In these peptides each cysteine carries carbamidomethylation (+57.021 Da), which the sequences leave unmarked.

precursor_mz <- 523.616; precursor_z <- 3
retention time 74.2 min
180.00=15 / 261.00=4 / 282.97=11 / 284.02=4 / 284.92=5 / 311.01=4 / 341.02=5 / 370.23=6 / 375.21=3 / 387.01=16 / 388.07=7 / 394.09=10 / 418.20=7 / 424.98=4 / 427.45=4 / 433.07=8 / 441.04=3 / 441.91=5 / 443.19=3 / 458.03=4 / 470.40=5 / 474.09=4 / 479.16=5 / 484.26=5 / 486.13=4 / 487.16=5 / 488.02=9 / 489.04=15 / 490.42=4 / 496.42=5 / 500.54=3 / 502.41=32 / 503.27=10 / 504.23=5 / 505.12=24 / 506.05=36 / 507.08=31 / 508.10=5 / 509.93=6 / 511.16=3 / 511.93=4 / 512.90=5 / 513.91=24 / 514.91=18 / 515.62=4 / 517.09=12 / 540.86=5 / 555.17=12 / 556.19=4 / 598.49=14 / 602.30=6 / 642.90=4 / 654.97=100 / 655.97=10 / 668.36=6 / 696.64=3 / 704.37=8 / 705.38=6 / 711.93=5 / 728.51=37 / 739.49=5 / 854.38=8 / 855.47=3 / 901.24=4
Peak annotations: b2 (261.00), y7++ (370.23), y4 (418.20), y9++ (484.26), y10++ (540.86), y5 (555.17), y5 iso1 (556.19), y11++ (598.49), b5 (602.30), y12++ (654.97), y6 (668.36), b13++ (711.93), y13++ (728.51), y7 (739.49), y8 (854.38), y8 iso1 (855.47)
Proposed peptide: IM[+15.9949]LDIIDAIHAAEK - 0.80 / LM[+15.9949]LDIIDAIHAAEK - 0.15
Mass alone cannot separate the I and L versions.
Neutral mass: 1567.826 Da

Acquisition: Digest: trypsin. Note that fragmentation was by CID. Expect fragment mass errors of up to 0.5 m/z.